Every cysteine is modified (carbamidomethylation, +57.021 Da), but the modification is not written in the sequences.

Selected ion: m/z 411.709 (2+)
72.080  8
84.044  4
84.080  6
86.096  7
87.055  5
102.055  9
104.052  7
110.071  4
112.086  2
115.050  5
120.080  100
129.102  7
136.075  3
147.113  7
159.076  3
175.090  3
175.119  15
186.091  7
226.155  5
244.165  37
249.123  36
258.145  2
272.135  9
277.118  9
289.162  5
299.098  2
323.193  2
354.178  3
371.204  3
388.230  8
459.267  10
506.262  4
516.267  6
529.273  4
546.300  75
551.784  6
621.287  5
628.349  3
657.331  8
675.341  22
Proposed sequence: FESAVNR
Assignment confidence: high
Monoisotopic mass: 821.4032 Da; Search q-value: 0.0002; Measured neutral mass: 821.403 Da
Peak labels:
175.119: y1
289.162: y2
388.230: y3
459.267: y4
546.300: y5
675.341: y6
277.118: b2
272.135: y2-NH3
371.204: y3-NH3
529.273: y5-NH3
657.331: y6-H2O
249.123: a2
159.076: SA internal
258.145: SAV internal
72.080: imm. V
84.044: imm. E-H2O
87.055: imm. N
102.055: imm. E
112.086: imm. R-NH3
120.080: imm. F

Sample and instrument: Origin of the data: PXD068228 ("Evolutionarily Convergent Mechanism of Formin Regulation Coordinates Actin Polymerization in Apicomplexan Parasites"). Sample species: Toxoplasma gondii ME49. The proteins were cleaved with trypsin. Spectra were acquired on Orbitrap Eclipse.